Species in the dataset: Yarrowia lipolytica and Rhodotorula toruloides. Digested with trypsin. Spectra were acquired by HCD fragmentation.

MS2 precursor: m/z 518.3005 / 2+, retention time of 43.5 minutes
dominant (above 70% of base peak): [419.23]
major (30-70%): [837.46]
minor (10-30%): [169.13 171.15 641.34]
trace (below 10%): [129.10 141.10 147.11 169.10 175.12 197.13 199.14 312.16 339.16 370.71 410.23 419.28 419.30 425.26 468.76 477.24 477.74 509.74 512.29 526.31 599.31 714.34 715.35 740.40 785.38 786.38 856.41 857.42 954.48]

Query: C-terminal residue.
R, that is, arginine.

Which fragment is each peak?
m/z 175.12: y1
m/z 425.26: y3
m/z 526.31: y4
m/z 641.34: y5
m/z 740.40: y6
m/z 370.71: y6 2+
m/z 837.46: y7
m/z 419.23: y7 2+
m/z 468.76: y8 2+
m/z 199.14: b2
m/z 410.23: y7-H2O 2+
m/z 171.15: a2
m/z 169.13: internal VP-CO
m/z 197.13: internal VP
m/z 312.16: internal PVD

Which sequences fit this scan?
1) VVPVDTHIR (confidence 0.99)

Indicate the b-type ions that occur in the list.
b2.